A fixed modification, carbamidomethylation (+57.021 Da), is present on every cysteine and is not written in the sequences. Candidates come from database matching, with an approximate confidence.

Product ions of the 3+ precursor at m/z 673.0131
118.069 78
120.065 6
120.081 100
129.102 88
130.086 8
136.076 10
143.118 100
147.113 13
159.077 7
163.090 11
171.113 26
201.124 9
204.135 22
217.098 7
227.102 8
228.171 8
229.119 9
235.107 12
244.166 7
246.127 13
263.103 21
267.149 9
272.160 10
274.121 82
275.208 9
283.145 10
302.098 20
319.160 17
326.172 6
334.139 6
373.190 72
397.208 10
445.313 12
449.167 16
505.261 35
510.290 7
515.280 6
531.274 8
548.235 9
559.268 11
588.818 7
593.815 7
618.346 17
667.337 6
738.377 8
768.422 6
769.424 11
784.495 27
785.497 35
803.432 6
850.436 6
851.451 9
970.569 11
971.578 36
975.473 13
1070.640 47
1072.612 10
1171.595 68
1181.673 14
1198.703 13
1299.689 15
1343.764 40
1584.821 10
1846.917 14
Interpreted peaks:
ion	m/z
y1	147.113
y2	204.135
y3	319.160
y5	505.261
y6	618.346
y8	803.432
y10	975.473
y12	1171.595
y13	1299.689
y16	1584.821
y17^2	850.436
y18	1846.917
b2	171.113
y1-H2O	129.102
y1-NH3	130.086
a2	143.118
prec-NH3^3	667.337
int(AIS)	272.160
int(DAD)	302.098
int(FDA)	334.139
int(FDAD)	449.167
imm. F	120.081
Top candidate: GIFDADVKPVGDNAISVDGK
ID confidence: 99%
Lower-ranked matches: none
Mods: none
Theoretical neutral mass: 2016.0164 Da
Intensity explained: 46%
Cleavages seen: 12 of 19
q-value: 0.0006

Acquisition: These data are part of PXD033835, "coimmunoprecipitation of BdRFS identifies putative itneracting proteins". The sample comes from Brachypodium distachyon. Digestion of the proteins employed trypsin. The data come from Q Exactive HF. These are deconvoluted peaks, so an ion of higher charge, the precursor included, can appear at its 1+ m/z.